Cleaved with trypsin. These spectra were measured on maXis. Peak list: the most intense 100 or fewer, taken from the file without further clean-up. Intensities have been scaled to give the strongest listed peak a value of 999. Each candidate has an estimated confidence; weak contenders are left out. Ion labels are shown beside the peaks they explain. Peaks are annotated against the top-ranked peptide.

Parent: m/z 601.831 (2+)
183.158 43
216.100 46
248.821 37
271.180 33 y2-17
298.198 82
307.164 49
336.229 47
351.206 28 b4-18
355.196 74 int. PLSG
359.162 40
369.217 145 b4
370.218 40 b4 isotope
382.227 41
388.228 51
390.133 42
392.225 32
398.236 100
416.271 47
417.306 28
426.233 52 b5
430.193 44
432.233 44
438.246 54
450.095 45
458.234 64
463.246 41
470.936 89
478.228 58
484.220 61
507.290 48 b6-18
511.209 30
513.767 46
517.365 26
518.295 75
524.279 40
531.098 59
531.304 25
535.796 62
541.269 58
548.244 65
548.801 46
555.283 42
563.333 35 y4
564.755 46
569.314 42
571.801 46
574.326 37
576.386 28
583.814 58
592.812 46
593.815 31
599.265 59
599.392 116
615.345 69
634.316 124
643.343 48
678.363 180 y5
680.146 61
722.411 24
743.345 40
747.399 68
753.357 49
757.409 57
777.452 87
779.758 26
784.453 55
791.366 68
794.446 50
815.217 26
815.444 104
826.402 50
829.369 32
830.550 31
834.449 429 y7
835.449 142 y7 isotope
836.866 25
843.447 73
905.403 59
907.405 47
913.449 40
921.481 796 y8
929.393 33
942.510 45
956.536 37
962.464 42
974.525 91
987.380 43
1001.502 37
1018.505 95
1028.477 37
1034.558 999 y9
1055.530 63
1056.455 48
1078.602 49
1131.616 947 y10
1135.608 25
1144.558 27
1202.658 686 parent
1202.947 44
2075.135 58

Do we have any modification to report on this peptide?
No, there is none to report.

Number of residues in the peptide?
It has 11 residues.

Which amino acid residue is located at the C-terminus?
Arginine, symbol R.

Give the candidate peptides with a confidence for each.
APLSGVDFQLR
Match probability: 99%
Could also be: none close

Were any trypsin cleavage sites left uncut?
None.